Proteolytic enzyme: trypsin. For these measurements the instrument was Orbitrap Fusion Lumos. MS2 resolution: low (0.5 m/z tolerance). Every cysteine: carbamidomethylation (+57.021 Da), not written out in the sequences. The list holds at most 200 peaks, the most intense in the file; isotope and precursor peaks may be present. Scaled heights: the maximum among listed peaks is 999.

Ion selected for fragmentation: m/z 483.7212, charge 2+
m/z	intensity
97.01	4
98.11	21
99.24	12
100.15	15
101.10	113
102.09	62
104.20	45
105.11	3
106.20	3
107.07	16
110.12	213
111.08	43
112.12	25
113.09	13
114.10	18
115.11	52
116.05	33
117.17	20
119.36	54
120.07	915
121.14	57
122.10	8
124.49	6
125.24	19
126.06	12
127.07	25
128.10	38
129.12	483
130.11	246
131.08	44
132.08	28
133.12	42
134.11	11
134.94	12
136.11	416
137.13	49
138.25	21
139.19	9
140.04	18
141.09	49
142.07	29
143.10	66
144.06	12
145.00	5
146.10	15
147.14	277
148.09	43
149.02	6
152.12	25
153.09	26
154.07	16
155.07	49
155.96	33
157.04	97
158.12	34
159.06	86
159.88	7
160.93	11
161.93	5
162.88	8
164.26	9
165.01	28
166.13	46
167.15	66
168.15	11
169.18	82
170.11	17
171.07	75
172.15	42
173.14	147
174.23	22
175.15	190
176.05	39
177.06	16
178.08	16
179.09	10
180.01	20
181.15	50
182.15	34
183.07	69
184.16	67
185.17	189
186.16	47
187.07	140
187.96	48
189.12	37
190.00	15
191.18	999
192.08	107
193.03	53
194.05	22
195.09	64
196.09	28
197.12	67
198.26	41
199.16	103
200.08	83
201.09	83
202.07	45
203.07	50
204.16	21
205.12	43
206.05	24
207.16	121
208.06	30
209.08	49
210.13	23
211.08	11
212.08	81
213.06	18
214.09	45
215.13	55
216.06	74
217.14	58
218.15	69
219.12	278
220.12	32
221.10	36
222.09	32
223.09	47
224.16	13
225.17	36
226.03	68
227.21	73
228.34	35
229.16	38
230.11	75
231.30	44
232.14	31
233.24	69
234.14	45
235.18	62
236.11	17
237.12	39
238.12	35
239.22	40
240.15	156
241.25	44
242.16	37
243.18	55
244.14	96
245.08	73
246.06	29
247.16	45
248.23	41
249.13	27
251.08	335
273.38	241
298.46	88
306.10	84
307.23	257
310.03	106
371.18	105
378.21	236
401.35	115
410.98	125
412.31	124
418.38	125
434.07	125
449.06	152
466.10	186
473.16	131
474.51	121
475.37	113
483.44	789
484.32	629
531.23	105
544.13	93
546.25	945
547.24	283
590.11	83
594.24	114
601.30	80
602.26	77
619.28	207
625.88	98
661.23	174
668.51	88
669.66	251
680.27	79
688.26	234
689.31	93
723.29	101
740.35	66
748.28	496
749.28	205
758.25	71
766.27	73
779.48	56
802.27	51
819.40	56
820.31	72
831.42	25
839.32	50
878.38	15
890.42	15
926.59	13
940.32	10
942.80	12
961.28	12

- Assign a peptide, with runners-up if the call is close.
  AFSDPAACK, probability 0.99

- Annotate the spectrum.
  - Imm-F, 120.07
- y(1)-H2O, 129.12
- y(1), 147.14
- a(2), 191.18
- b(2)-H2O, 201.09
- b(2), 219.12
- b(3), 306.10
- y(2), 307.23
- y(3), 378.21
- y(5), 546.25
- y(5) iso1, 547.24
- y(6), 661.23
- y(7), 748.28
- y(7) iso1, 749.28
- b(8), 820.31

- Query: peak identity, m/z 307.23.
  That peak, m/z 307.23, is y(2): the last 2 residues (CK), charge 1+.

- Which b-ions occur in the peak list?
  b2, b3 and b8.